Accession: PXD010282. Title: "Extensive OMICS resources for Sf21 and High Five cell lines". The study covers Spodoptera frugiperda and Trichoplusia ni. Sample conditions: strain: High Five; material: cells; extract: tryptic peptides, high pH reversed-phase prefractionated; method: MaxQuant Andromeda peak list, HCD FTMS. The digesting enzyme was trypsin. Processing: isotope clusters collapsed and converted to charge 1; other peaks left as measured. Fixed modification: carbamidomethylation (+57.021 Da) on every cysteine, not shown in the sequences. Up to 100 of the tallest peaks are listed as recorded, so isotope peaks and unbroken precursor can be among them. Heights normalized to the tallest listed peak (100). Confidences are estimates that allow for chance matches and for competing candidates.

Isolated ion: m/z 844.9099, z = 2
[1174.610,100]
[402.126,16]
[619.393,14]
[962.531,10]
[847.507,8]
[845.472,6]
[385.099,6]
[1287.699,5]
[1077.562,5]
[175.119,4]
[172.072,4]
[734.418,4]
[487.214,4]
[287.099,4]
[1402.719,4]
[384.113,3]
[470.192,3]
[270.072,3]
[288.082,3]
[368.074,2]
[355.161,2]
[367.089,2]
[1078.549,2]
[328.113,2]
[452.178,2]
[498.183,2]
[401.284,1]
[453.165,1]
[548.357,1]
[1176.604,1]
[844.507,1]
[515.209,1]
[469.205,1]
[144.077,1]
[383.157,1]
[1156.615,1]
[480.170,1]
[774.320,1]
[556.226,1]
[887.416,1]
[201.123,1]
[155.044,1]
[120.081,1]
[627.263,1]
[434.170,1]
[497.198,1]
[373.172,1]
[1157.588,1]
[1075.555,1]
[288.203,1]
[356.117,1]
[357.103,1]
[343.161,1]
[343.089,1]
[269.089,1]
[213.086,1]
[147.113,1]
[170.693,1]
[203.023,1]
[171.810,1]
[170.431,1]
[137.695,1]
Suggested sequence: NGDDLPDDLDAFLIR
P(correct): 99%
Alternative assignments: nothing close
Mods: none
Matched intensity: 86%
Backbone bonds with an ion: 13 of 14
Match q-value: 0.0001
From protein: Titin homolog (LOC113492311, A0A7E5VBA9)
Protein positions: 104-118
Interpreted peaks:
  1174.610 y10
  402.126 b4
  619.393 y5
  962.531 y8
  847.507 y7
  385.099 b4-NH3
  1287.699 y11
  1077.562 y9
  175.119 y1
  172.072 b2
  734.418 y6
  487.214 a5
  287.099 b3
  1402.719 y12
  384.113 b4-H2O
  270.072 b3-NH3
  288.082 int(GDD)
  328.113 int(PDD)
  498.183 b5-NH3
  401.284 y3
  548.357 y4
  515.209 b5
  144.077 a2
  1156.615 y10-H2O
  556.226 int(PDDLD)
  155.044 b2-NH3
  120.081 Imm-F
  627.263 int(PDDLDA)
  497.198 b5-H2O
  1157.588 y10-NH3
  288.203 y2
  269.089 b3-H2O
  213.086 int(PD)